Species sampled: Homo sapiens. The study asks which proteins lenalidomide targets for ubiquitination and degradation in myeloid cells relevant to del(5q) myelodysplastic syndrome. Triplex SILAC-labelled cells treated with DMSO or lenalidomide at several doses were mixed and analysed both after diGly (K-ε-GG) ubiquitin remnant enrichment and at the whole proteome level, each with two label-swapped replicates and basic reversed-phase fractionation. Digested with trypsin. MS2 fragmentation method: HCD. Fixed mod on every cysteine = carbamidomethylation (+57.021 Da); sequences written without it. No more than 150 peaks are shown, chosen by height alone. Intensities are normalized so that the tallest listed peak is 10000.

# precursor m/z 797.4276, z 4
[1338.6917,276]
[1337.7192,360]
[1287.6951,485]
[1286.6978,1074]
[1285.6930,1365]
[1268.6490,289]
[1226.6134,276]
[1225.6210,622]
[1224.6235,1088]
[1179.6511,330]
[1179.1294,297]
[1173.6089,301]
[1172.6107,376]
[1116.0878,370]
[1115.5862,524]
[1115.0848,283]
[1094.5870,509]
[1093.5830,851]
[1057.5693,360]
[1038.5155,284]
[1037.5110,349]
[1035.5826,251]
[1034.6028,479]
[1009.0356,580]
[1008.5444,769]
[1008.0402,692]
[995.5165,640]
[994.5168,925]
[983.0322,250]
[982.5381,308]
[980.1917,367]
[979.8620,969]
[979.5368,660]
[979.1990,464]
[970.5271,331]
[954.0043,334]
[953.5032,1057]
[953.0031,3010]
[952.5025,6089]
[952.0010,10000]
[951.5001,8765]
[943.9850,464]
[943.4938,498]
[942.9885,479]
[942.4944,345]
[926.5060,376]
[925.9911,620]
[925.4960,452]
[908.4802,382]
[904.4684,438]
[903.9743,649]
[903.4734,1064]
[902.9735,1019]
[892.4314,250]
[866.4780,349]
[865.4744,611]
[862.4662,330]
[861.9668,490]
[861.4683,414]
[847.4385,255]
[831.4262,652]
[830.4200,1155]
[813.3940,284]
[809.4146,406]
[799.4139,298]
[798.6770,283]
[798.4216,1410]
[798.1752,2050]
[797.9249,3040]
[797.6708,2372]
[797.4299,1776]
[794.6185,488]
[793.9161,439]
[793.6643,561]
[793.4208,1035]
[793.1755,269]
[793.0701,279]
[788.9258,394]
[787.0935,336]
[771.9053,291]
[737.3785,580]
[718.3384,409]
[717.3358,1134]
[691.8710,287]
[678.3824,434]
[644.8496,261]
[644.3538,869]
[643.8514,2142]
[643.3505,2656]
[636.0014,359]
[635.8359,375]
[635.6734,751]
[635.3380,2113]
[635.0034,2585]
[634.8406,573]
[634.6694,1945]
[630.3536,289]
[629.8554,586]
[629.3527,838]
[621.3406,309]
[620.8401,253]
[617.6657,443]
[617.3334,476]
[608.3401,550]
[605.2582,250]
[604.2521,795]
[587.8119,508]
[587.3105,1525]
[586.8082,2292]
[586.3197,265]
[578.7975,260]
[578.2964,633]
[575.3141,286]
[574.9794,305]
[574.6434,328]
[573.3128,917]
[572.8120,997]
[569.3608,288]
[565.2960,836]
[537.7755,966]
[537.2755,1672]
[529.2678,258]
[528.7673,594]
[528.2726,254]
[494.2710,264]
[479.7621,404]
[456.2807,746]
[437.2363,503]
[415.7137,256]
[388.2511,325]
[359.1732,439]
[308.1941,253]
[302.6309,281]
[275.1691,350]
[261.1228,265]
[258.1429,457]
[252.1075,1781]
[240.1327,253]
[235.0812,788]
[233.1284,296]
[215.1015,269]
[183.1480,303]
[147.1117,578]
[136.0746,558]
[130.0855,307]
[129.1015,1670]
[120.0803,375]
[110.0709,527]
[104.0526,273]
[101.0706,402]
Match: NHSQHILKDVIPPLEQLMVEKEGYLQK
Certainty: 0.99
Modifications: none | Chemical formula: C143H232N38O42S | Calculated mass: 3185.6907 Da | Precursor error: -3.0 ppm | Matched intensity: 76% | Taxon: Homo sapiens | Neutral mass: 3185.681 Da | Order taken from the database: N1-H2, S3-H5, P13-E15, G23-Y24
Fragment annotation: 101.07 (Q immonium); 104.05 (M immonium); 110.07 (H immonium); 129.10 (y1-H2O); 130.09 (y1-NH3); 136.07 (Y immonium); 147.11 (y1); 215.10 (internal-DV); 235.08 (b2-NH3); 252.11 (b2); 258.14 (y2-NH3); 275.17 (y2); 302.63 (b5++); 308.19 (internal-IPP); 359.17 (b6++); 388.25 (y3); 415.71 (b7++); 437.24 (internal-PPLE); 456.28 (internal-LKDV); 479.76 (b8++); 528.27 (b9-H2O++); 528.77 (b9-NH3++); 529.27 (b9-NH3++ M+1); 537.28 (b9++); 537.78 (b9++ M+1); 565.30 (internal-PPLEQ); 574.64 (b15+++); 574.98 (b15+++ M+1); 575.31 (b15+++ M+2); 578.30 (b10-NH3++); 578.80 (b10-NH3++ M+1); 586.81 (b10++); 587.31 (b10++ M+1); 587.81 (b10++ M+2); 604.25 (b5); 605.26 (b5 M+1); 608.34 (y5); 617.33 (b16+++); 617.67 (b16+++ M+1); 634.67 (y16+++); 634.84 (b11-NH3++); 635.00 (y16+++ M+1); 635.34 (y16+++ M+2); 635.67 (y16+++ M+3); 643.35 (b11++); 643.85 (b11++ M+1); 644.35 (b11++ M+2); 644.85 (b11++ M+3); 678.38 (internal-PPLEQL); 691.87 (b12++); 717.34 (b6); 718.34 (b6 M+1); 737.38 (y6); 793.18 (p-NH3++++); 797.43 (p++++); 813.39 (b7-NH3); 830.42 (b7); 831.43 (b7 M+1); 861.47 (b15++); 861.97 (b15++ M+1); 862.47 (b15++ M+2); 865.47 (y7); 866.48 (y7 M+1); 902.97 (y15++); 903.47 (y15++ M+1); 903.97 (y15++ M+2); 904.47 (y15++ M+3); 925.50 (b16++); 925.99 (b16++ M+1); 942.49 (y16-H2O++); 942.99 (y16-NH3++); 943.49 (y16-NH3++ M+1); 951.50 (y16++); 952.00 (y16++ M+1); 952.50 (y16++ M+2); 953.00 (y16++ M+3); 979.20 (y25+++); 979.54 (y25+++ M+1); 994.52 (y8); 995.52 (y8 M+1); 1008.04 (y17++); 1008.54 (y17++ M+1); 1057.57 (y18++); 1093.58 (y9); 1094.59 (y9 M+1); 1115.08 (y19++); 1115.59 (y19++ M+1); 1116.09 (y19++ M+2); 1172.61 (b10); 1173.61 (b10 M+1); 1179.13 (y20++); 1224.62 (y10); 1225.62 (y10 M+1); 1285.69 (b11); 1286.70 (b11 M+1); 1287.70 (b11 M+2); 1337.72 (y11)